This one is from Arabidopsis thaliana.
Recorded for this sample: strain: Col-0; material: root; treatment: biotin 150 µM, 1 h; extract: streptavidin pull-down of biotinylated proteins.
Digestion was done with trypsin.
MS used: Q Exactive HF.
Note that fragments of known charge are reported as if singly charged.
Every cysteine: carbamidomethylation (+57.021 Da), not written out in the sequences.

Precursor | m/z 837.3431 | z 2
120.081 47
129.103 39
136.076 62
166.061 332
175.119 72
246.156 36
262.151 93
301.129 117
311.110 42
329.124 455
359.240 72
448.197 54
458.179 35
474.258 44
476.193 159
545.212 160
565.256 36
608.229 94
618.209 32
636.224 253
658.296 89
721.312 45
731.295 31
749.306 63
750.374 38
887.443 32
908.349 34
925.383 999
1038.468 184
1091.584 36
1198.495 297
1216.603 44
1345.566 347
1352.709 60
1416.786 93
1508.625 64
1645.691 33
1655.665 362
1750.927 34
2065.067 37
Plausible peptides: {"(+27.99)-HYFCIPCYNESR": "90%"}
PTMs: formylation on the N-terminus; Molecular formula: C73H100N20O22S2; Precursor mass error: -2.7 ppm; Bonds covered: 7 of 11; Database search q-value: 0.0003; Residues the ladder does not order: P6-E10
Assignments:
imm(F) 120.081
imm(Y) 136.076
b1 166.061
y1 175.119
y2 262.151
a2 301.129
b2-H2O 311.110
b2 329.124
a3 448.197
b3-H2O 458.179
b3 476.193
a4 608.229
b4-H2O 618.209
b4 636.224
a5 721.312
b5-H2O 731.295
b5 749.306
y7-NH3 908.349
y7 925.383
y8 1038.468
y9 1198.495
y10 1345.566
y11 1508.625